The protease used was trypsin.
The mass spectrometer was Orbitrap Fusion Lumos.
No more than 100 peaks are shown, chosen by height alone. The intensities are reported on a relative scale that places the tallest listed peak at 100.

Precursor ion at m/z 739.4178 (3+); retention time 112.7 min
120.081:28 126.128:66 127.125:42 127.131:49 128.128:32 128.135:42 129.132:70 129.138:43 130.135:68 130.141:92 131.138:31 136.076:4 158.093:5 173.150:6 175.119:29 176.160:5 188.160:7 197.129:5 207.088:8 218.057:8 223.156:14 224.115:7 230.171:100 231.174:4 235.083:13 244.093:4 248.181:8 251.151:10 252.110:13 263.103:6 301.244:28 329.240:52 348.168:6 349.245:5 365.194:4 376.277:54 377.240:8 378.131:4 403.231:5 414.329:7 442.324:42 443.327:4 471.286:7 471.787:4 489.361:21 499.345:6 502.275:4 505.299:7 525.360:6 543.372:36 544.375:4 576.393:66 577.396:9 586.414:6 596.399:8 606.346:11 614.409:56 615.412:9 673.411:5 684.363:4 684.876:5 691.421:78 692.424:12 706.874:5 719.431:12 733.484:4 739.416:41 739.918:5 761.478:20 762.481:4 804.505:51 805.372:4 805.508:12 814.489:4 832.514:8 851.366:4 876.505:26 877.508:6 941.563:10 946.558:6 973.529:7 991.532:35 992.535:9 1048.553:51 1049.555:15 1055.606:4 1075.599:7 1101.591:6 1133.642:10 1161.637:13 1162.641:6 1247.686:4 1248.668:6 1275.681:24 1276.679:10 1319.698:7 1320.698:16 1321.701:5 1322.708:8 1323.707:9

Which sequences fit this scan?
[TMT6plex]-VITAFN[Deamidated]DGLNHLDSLK[TMT6plex]
Chance of being right: 99%

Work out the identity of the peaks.
120.081 (F immonium), 126.128 (reporter ion), 127.125 (reporter ion), 127.131 (reporter ion), 128.128 (reporter ion), 128.135 (reporter ion), 129.132 (reporter ion), 129.138 (reporter ion), 130.135 (reporter ion), 130.141 (reporter ion), 131.138 (reporter ion), 223.156 (int. HL-CO), 224.115 (int. NH-CO), 230.171 (intact tag), 231.174 (intact tag M+1), 251.151 (int. HL), 252.110 (int. NH), 263.103 (int. FN[Deamidated]), 301.244 (a1), 329.240 (b1), 365.194 (int. LNH), 376.277 (y1), 378.131 (int. FN[Deamidated]D), 414.329 (a2), 442.324 (b2), 443.327 (b2 M+1), 471.286 (y6²⁺), 471.787 (y6²⁺ M+1), 489.361 (y2), 525.360 (b3-H2O), 543.372 (b3), 544.375 (b3 M+1), 576.393 (y3), 577.396 (y3 M+1), 586.414 (a4), 596.399 (b4-H2O), 614.409 (b4), 615.412 (b4 M+1), 673.411 (y4-H2O), 691.421 (y4), 692.424 (y4 M+1), 706.874 (b11²⁺), 733.484 (a5), 739.416 (precursor³⁺), 761.478 (b5), 762.481 (b5 M+1), 804.505 (y5), 805.508 (y5 M+1), 876.505 (b6), 877.508 (b6 M+1), 941.563 (y6), 973.529 (b7-H2O), 991.532 (b7), 992.535 (b7 M+1), 1048.553 (b8), 1049.555 (b8 M+1), 1055.606 (y7), 1133.642 (a9), 1161.637 (b9), 1162.641 (b9 M+1), 1247.686 (a10), 1275.681 (b10), 1276.679 (b10 M+1), 1323.707 (y10-NH3)

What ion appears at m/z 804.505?
m/z 804.505 is y5: the last 5 residues (LDSLK), charge 1+.

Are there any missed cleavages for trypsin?
No.

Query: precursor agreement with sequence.
The expected m/z is 739.4158, making the error +2.8 ppm.